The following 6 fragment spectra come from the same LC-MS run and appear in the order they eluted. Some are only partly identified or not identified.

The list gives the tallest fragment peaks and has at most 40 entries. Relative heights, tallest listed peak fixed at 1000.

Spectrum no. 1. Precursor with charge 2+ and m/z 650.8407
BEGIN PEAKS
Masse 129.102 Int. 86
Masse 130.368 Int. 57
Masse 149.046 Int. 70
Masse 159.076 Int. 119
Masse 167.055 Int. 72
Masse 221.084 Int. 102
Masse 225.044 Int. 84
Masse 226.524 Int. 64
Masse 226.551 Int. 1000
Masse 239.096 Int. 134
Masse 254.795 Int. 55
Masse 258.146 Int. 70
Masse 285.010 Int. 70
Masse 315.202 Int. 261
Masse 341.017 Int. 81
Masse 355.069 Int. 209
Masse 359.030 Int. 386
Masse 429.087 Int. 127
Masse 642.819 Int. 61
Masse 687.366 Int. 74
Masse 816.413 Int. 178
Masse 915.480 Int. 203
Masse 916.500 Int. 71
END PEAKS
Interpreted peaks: 129.10 is y1-H2O; 159.08 is b2; 258.15 is b3; 315.20 is y3; 687.37 is y7; 816.41 is y8; 915.48 is y9
Shortlist: {"TGVQVESVDAPAK": "very high, 99%"}
Precursor error: -0.2 ppm
Bonds covered: 6 of 12
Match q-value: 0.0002
Protein: Rieske domain-containing protein (FOMPIDRAFT_1110795, S8ES04)

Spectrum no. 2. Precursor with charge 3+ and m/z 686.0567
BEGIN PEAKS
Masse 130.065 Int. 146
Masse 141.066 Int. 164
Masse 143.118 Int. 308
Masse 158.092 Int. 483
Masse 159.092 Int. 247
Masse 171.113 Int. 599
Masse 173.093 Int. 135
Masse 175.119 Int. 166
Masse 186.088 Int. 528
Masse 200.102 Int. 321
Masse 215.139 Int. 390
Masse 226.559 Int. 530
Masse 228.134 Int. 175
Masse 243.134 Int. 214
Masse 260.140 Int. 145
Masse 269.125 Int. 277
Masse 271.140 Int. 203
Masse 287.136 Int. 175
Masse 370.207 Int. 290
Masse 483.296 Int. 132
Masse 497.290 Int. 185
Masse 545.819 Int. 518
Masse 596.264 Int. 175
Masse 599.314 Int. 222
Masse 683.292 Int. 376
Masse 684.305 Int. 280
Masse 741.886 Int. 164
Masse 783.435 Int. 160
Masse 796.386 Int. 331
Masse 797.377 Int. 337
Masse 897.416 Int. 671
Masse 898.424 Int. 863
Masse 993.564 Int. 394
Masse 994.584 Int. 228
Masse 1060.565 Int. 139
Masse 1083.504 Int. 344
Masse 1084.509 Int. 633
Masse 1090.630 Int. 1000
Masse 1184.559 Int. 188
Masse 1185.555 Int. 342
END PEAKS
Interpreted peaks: 143.12 is a2; 171.11 is b2; 271.14 is int(AAQ); 370.21 is b4; 483.30 is b5; 497.29 is y9(2+); 545.82 is y10(2+); 599.31 is y5; 783.44 is y7; 993.56 is y9; 1090.63 is y10
Shortlist: {"VAAQIALNANPPLAIHSIDK": "high, 90%"}
Precursor error: +0.3 ppm
Bonds covered: 7 of 19
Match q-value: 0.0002
Protein: 3-isopropylmalate dehydrogenase (FOMPIDRAFT_1025558, S8FBQ9)
Probable co-eluting peptide: NATWTLSNFC(cam)R (2+), giving 175.12 is y1; 186.09 is b2; 287.14 is b3; 596.26 is y4; 683.29 is y5; 1083.50 is y8; 1184.56 is y9

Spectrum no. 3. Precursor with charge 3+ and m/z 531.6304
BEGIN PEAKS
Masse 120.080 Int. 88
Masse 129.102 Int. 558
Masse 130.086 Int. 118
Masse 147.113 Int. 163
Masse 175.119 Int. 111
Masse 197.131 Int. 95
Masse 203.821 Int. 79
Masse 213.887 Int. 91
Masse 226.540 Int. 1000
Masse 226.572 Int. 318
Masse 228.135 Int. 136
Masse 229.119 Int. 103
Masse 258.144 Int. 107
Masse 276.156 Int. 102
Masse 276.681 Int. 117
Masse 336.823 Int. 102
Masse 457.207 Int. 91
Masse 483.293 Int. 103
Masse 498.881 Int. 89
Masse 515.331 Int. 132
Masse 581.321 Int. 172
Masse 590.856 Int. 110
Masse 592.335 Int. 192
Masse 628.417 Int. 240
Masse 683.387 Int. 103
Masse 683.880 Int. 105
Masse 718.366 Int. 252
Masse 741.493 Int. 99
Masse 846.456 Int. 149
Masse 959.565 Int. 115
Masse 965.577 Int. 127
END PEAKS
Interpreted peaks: 175.12 is y1; 228.14 is b2; 483.29 is y8(2+); 515.33 is y4; 628.42 is y5; 683.39 is y12(2+); 741.49 is y6; 965.58 is y8
Shortlist: {"VQADDVSHLLLLNR": "high, 90%"}
Precursor error: +0.7 ppm
Bonds covered: 6 of 13
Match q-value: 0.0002
Protein: BRO domain-containing protein 1 (FOMPIDRAFT_1014869, S8EG37)

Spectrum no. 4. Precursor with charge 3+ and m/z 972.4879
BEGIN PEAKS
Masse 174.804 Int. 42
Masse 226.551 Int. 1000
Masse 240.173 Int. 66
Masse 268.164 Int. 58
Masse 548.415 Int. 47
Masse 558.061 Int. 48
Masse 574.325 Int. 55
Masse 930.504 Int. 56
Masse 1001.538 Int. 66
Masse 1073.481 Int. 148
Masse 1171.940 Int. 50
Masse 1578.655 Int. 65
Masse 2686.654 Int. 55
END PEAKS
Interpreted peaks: 574.33 is y6; 930.50 is y9; 1001.54 is y10; 1073.48 is b9
Shortlist: {"HNITVNC(cam)YAPGIVVTQM(ox)AQDLGAGLTR": "low, 60%"}

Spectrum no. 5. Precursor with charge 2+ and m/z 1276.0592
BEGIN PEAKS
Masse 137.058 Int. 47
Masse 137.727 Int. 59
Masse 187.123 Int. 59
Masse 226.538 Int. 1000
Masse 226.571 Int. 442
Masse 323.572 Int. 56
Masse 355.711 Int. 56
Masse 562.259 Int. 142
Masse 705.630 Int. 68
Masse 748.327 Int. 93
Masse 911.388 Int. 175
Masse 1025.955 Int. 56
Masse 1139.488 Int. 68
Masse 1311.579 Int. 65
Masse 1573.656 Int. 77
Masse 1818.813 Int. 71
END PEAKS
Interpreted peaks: 562.26 is y5; 748.33 is y7; 911.39 is y8; 1139.49 is y10; 1311.58 is y12; 1573.66 is y14
Shortlist: {"VAYDNGINMFDTAEVYADGNSER": "high, 90%"}
Precursor error: +2.7 ppm
Bonds covered: 6 of 22
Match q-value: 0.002
Protein: NADP-dependent oxidoreductase domain-containing protein (FOMPIDRAFT_1022371, S8FQ17)

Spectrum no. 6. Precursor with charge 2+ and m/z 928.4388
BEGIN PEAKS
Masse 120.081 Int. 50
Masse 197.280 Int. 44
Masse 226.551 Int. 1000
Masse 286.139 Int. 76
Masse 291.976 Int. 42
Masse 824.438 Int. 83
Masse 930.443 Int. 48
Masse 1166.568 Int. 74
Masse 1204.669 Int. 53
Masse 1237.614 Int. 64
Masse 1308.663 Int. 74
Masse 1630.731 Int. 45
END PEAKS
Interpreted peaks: 286.14 is b3; 824.44 is y8; 1166.57 is y11; 1237.61 is y12; 1308.66 is y13
Shortlist: {"DGIMMAADNLASYGSLAR": "high, 90%"}
Precursor error: +1.4 ppm
Bonds covered: 5 of 17
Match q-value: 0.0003
Protein: Proteasome subunit beta (FOMPIDRAFT_144359, S8FEL5)

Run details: Sample from Fomitopsis pinicola. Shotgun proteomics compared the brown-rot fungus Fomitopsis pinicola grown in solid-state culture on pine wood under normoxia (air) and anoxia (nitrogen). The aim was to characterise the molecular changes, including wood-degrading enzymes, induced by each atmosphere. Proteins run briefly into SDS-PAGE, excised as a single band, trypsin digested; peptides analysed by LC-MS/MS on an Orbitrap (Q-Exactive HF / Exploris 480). Digest: trypsin. Mass spectrometer used: Orbitrap Exploris 480.